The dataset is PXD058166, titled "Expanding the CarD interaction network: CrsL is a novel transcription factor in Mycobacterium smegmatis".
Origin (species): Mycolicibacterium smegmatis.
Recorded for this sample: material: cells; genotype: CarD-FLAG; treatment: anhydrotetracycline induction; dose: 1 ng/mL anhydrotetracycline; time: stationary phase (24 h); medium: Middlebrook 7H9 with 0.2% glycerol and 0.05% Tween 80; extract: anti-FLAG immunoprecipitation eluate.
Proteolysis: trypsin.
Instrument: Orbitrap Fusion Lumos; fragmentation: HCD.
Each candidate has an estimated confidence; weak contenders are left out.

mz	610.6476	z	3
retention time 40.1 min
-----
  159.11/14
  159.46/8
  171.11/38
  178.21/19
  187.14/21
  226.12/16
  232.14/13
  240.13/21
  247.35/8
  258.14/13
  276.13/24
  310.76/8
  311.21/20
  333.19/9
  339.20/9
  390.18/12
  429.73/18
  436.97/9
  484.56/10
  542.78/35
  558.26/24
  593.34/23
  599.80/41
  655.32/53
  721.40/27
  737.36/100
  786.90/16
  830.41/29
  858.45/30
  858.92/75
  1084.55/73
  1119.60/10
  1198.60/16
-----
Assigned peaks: [(232.14, "y2"), (333.19, "y3"), (593.34, "y5"), (721.40, "y6"), (858.45, "y7"), (429.73, "y7(2+)"), (1084.55, "y9"), (542.78, "y9(2+)"), (1198.60, "y10"), (599.80, "y10(2+)"), (737.36, "y12(2+)"), (786.90, "y13(2+)"), (830.41, "y14(2+)"), (858.92, "y15(2+)"), (171.11, "b2"), (258.14, "b3"), (655.32, "y11-NH3(2+)"), (240.13, "b3-H2O"), (339.20, "b4-H2O"), (276.13, "int(FQ)"), (390.18, "int(FQN)")]
Top hit: IGSVFQNPEHQFLTGR (0.99)
Molecular formula: C82H124N24O24 | Calculated monoisotopic mass: 1828.9220 Da | Backbone bonds with an ion: 11 of 15 | Protein: ABC transporter related protein (MSMEI_6542, I7FVL1) | Location: 350-365 | Species: Mycolicibacterium smegmatis | Observed mass: 1828.921 Da | Order not fixed by the main ion series: F5-Q6, P8-E9, F12-L13, G15-R16